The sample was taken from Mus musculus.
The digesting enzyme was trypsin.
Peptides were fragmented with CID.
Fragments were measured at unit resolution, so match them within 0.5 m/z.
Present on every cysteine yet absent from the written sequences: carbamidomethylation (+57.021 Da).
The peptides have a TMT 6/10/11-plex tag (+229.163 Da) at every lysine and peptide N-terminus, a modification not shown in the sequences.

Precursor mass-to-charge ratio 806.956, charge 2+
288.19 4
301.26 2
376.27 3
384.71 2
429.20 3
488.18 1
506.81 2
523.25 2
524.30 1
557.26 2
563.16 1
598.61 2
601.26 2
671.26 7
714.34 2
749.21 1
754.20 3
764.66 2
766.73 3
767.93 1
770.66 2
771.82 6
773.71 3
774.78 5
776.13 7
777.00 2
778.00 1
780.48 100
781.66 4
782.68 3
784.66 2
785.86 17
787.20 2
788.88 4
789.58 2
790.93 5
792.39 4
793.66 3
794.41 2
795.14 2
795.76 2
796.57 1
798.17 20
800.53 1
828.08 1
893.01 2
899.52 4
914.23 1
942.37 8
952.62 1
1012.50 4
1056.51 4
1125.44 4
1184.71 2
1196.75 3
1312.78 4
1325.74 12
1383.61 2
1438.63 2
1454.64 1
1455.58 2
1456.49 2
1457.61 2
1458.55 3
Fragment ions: 798.17: p-H2O++; 1325.74: b10; 942.37: y8; 671.26: b4; 288.19: y2; 1012.50: b7; 899.52: b6; 1125.44: b8; 1056.51: y9; 1312.78: y11; 1196.75: b9; 429.20: b2; 557.26: b3; 1184.71: y10; 1438.63: b11; 601.26: y5
Leading candidate: AQQNPMLLAELR, 99%
Modified residues: only the fixed ones; Formula: C67[13C]4H122N19[15N]O20S; Calculated mass: 1611.8970 Da; Explained intensity: 28%; Bond coverage: 10 of 11; Species: Mus musculus; Order taken from the database: P5-M6